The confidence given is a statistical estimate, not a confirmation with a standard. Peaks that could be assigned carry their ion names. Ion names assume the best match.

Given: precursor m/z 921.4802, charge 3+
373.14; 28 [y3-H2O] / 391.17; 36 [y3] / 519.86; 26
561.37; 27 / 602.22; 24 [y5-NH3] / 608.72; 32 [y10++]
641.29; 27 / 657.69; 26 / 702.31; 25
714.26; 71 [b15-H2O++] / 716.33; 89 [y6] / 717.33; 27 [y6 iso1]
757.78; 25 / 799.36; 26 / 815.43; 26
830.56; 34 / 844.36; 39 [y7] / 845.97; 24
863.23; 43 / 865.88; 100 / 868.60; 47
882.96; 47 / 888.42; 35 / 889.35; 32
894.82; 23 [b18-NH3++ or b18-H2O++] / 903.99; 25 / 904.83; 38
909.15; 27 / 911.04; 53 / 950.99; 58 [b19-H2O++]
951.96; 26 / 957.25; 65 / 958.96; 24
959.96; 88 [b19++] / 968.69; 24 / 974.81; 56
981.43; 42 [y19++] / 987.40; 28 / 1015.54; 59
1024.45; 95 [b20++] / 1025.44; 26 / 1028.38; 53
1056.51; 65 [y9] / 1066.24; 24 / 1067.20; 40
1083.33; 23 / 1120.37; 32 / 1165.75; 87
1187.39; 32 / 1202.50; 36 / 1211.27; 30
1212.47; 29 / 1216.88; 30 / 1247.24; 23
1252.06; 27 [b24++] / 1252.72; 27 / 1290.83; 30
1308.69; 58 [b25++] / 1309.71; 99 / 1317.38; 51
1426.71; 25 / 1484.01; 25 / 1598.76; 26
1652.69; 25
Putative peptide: TIKPFVN[+0.9840]GGASGMLATC[+57.0215]VIQPIDMIK
Estimated confidence: 75%
Observed mass: 2761.419 Da

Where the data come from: Digested with trypsin. Fragmented using CID. Fragment masses are of low resolution, good to about 0.5 m/z.